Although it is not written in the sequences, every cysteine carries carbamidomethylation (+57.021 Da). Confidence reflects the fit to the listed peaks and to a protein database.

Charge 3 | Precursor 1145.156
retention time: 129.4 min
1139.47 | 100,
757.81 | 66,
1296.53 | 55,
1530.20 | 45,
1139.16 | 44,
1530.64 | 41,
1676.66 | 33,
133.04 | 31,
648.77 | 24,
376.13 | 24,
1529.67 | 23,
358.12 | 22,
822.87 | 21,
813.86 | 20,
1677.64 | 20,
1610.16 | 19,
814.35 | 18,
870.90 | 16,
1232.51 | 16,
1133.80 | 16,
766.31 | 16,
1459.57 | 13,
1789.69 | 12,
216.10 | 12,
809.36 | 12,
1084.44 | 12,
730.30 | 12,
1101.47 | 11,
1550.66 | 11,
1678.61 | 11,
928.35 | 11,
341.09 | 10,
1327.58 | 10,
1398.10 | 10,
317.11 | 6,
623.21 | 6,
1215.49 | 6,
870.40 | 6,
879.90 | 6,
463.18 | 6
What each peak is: 463.18: y5; 623.21: y6 +C; 928.35: y9 +FGT; 1084.44: y10 +R; 1296.53: y12 +PD; 648.77: y12 2+; 1459.57: y13 +Y; 730.30: y13 2+; 1676.66: y15 +GC; 1789.69: y16 +L; 1101.47: y20 2+; 1529.67: y28 2+; 216.10: b2 +QS; 376.13: b3 +C; 1232.51: b11; 766.31: b14 2+ +QNG; 822.87: b15 2+ +L; 317.11: y4-H2O; 358.12: b3-H2O; 1215.49: b11-NH3; 757.81: b14-NH3 2+; 813.86: b15-H2O 2+; 814.35: b15-NH3 2+; 870.40: b16-H2O 2+; 870.90: b16-NH3 2+; 1139.16: parent-H2O 3+; 1139.47: parent-NH3 3+; 133.04: C(cam) immonium
Top candidate: QSCPAGERCSVQNGLLGCYPDRFGTCQGSGD
Certainty: fairly high, 90%
Modifications: only the fixed ones; Calculated mass: 3432.4340 Da; Intensity explained: 75%; Protein match: IgGFc-binding protein (FCGBP, Q9Y6R7); Organism: Homo sapiens; Observed mass: 3432.446 Da; Stretches of unproven order: Q1-S2, P4-V11, Q12-G14, G17-C18, P20-D21, F23-T25, Q27-D31

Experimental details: This sample is of Homo sapiens origin. Sample conditions: material: colorectal tissue, microdissected cells (FFPE); clinical group: adenoma. How were the ions fragmented? By HCD.